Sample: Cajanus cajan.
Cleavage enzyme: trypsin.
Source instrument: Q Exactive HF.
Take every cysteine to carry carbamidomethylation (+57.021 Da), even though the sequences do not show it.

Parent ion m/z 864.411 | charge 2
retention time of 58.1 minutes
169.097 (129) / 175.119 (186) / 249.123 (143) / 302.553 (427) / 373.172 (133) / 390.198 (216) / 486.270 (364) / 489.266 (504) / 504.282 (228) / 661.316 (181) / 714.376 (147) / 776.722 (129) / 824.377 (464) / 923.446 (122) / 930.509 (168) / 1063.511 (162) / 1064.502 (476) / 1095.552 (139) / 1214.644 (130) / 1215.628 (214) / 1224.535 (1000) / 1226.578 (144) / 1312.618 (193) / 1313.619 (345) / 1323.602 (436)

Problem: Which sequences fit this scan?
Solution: EFKVGDEVYGDVNEK
ID confidence: secure, 99%

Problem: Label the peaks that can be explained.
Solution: 249.123 [a2+], 373.172 [y3-NH3+], 390.198 [y3+], 486.270 [b4-H2O+], 489.266 [y4+], 504.282 [b4+], 661.316 [y6+], 824.377 [y7+], 923.446 [y8+], 1224.535 [y11+], 1323.602 [y12+]